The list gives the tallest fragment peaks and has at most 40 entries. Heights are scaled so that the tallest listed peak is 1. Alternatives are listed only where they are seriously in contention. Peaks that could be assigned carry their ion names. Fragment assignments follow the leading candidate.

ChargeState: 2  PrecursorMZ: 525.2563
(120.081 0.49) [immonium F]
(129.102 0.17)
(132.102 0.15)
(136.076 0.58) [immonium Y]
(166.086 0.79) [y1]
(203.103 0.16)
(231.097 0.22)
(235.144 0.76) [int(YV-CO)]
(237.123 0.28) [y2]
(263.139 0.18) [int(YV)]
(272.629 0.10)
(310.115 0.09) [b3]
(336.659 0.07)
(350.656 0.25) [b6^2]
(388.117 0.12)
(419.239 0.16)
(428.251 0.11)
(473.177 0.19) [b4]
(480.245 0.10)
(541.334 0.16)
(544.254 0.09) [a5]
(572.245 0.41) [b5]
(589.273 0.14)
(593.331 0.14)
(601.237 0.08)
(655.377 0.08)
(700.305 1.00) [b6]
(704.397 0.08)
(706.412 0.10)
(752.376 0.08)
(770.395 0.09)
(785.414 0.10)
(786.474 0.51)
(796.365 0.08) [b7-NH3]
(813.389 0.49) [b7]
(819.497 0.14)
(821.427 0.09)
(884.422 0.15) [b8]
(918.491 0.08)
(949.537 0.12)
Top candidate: GHDYVQLAF [0.99]
PTMs: none
Cleavages seen: 6 of 8
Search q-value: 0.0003
Observed mass: 1048.498 Da

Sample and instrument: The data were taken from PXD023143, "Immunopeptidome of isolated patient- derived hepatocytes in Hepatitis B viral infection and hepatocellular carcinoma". Species sampled: Homo sapiens. The sample: extract: HLA-I bound peptides (immunoprecipitation). The peptides went into the measurement without being digested by a protease. Mass spectrometer Orbitrap Fusion Lumos, fragmentation HCD.